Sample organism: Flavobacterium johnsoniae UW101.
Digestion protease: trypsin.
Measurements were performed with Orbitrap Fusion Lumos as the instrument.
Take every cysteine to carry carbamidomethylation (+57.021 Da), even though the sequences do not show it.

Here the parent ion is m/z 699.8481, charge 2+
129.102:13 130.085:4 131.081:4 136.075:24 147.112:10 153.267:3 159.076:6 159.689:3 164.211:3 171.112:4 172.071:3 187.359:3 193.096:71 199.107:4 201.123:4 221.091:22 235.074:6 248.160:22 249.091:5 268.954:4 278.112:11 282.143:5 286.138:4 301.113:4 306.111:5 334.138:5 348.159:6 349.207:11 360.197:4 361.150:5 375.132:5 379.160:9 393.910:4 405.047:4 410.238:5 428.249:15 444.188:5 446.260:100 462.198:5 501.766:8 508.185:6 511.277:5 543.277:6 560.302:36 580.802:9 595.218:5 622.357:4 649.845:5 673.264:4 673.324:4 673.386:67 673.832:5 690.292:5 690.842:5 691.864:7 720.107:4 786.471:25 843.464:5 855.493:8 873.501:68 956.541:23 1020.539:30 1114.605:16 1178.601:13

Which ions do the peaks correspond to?
147.112 = y1 +K | 248.160 = y2 +T | 349.207 = y3 +T | 446.260 = y4 +P | 560.302 = y5 +N | 673.386 = y6 +L | 786.471 = y7 +I | 873.501 = y8 +S | 1020.539 = y9 +M[Oxidation] | 1178.601 = y11 +GT | 221.091 = b2 +GY | 278.112 = b3 +G | 379.160 = b4 +T | 129.102 = y1-H2O | 130.085 = y1-NH3 | 428.249 = y4-H2O | 543.277 = y5-NH3 | 855.493 = y8-H2O | 956.541 = y9-CH4SO | 501.766 = y9-H2O²⁺ | 1114.605 = y11-CH4SO | 580.802 = y11-H2O²⁺ | 361.150 = b4-H2O | 462.198 = b5-CH4SO | 508.185 = b5-H2O | 595.218 = b6-H2O | 193.096 = a2 | 690.842 = parent-H2O²⁺ | 131.081 = int. GT-CO | 159.076 = int. GT | 171.112 = int. PT-CO | 199.107 = int. PT | 201.123 = int. SI | 235.074 = int. M[Oxidation]S | 249.091 = int. TM[Oxidation] | 306.111 = int. GTM[Oxidation] | 348.159 = int. M[Oxidation]SI | 136.075 = imm. Y

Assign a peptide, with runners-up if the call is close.
  GYGTM[Oxidation]SILNPTTK (firm)

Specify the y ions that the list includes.
y1, y2, y3, y4, y5, y6, y7, y8, y9 and y11.

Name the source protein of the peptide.
Protein BatD (Fjoh_0718, A5FM10), residues 481 to 493.

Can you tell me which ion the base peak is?
The m/z 446.260 peak is y4, meaning the last 4 residues (PTTK), charge 1+.